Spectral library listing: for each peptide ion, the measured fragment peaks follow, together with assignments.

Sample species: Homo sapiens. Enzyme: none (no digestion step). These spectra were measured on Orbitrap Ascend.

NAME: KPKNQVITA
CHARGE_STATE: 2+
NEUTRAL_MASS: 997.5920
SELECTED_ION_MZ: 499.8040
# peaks
112.05(3) 130.10(5) 135.04(3) 145.10(2) 173.09(7)(y2-H2O)
177.09(4) 185.16(2) 187.14(5)(internal IT-CO) 191.10(50)(y2) 201.09(3)
215.14(8)(internal IT) 226.15(7)(b2) 243.11(3)(internal NQ) 254.16(6) 257.20(9)
304.19(4)(y3) 325.70(7) 342.18(2)(internal NQV) 349.20(3) 355.22(4)
367.20(2) 373.73(2) 376.23(2) 376.73(2) 385.21(3)
416.24(2) 425.62(3) 455.19(3) 464.29(2) 471.78(2)
477.24(6) 477.77(3) 550.30(2) 567.32(3)(internal PKNQV) 583.36(2)
596.35(8)(b5) 597.26(2) 615.28(3) 667.42(25)(a6) 678.39(12)(b6-NH3)
680.41(5)(internal PKNQVI) 695.42(64)(b6) 697.40(2) 709.43(5) 714.40(2)
761.42(5) 763.48(19) 768.47(15) 778.46(8) 780.51(61)(a7)
790.50(2)(b7-H2O) 791.48(22)(b7-NH3) 796.47(33) 808.50(100)(b7) 849.48(2)
864.53(9) 870.17(2) 870.51(9)(y8) 881.56(11)(a8) 891.54(9)(b8-H2O)
909.55(26)(b8) 954.46(19) 980.59(19) 998.60(99)(parent)
Estimated confidence: 0.98

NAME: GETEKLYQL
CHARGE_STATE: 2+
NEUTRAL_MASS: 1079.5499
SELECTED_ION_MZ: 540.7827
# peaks
120.08(96) 126.06(19) 129.10(40) 132.10(37)(y1) 136.08(48)(immonium Y)
141.07(30) 154.05(13) 159.08(44)(a2) 166.09(35) 171.08(17)
187.07(26)(b2) 189.09(78) 197.13(13) 199.07(13) 203.14(14)
215.14(54) 217.08(66) 231.10(12) 235.11(12) 242.15(21)(y2-H2O)
243.13(79)(y2-NH3) 253.12(40) 285.14(22) 288.12(12)(b3) 292.13(13)
453.34(25) 490.78(13) 523.27(21) 533.31(13)(internal KLYQ) 605.27(30)
613.31(14) 614.29(23) 635.34(16) 640.33(14)(b6-H2O) 649.40(53)
658.34(34)(b6) 664.41(13)(y5) 700.34(14) 701.33(14) 706.36(19)
718.36(14) 745.37(16) 752.34(44) 763.40(20) 793.45(16)(y6)
795.43(20) 803.39(15)(b7-H2O) 805.44(14) 811.37(28) 821.41(45)(b7)
829.38(44) 834.46(17) 837.45(74) 848.40(19) 865.42(100)
877.46(26)(y7-NH3) 894.50(49)(y7) 898.41(23) 916.42(37) 948.49(19)
949.47(33)(b8) 964.50(13) 966.50(21) 1079.62(70)
Estimated confidence: 0.99

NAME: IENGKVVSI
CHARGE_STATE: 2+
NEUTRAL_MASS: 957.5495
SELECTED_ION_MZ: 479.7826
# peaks
110.07(2) 120.08(8) 129.10(8) 132.10(12)(y1) 135.03(2)
173.13(12) 185.17(6) 186.12(2) 187.11(4) 189.12(9)
201.09(3) 201.12(4)(y2-H2O) 215.14(42)(a2) 219.13(31)(y2) 219.15(5)
231.17(4) 240.13(2) 243.13(21)(b2) 283.14(7) 300.17(4)(internal NGK)
364.69(2) 382.21(2) 399.24(15)(internal NGKV) 486.27(2) 498.30(17)
510.26(4) 525.28(4) 528.28(4) 542.30(2)(b5) 543.29(10)
585.34(8) 599.35(2) 602.39(7)(y6) 609.34(6) 610.33(3)
614.33(19) 623.35(8)(b6-H2O) 627.35(7) 638.35(9) 641.36(9)(b6)
642.31(9) 656.36(21) 697.42(3) 700.37(5) 711.34(8)
713.39(9) 716.43(38)(y7) 728.37(95) 740.43(9)(b7) 741.38(21)
746.40(13) 751.44(15) 759.43(5) 769.45(100) 769.53(3)
799.44(18) 810.41(9) 827.42(4) 827.45(23) 828.43(19)
845.47(28)(y8) 868.52(11) 887.48(3) 958.51(10)
Estimated confidence: 0.99

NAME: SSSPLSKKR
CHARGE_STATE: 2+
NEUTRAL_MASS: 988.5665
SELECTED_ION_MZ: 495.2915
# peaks
126.16(2) 129.10(3) 135.03(5) 143.74(2) 146.70(2)
147.08(2)(a2) 147.53(2) 148.52(2) 162.44(2) 175.12(4)(y1)
183.15(2) 208.34(2) 221.36(2) 224.73(2) 244.09(3)(b3-H2O)
274.61(2) 303.11(2) 303.21(2)(y2) 355.74(3)(y6-H2O^2+) 477.28(3)
477.82(3) 486.78(1)(parent-NH3^2+) 518.34(9)(y4) 587.33(3) 631.43(6)(y5)
728.48(38)(y6) 815.50(25)(y7) 971.56(6) 989.58(100)(parent)
Estimated confidence: 0.99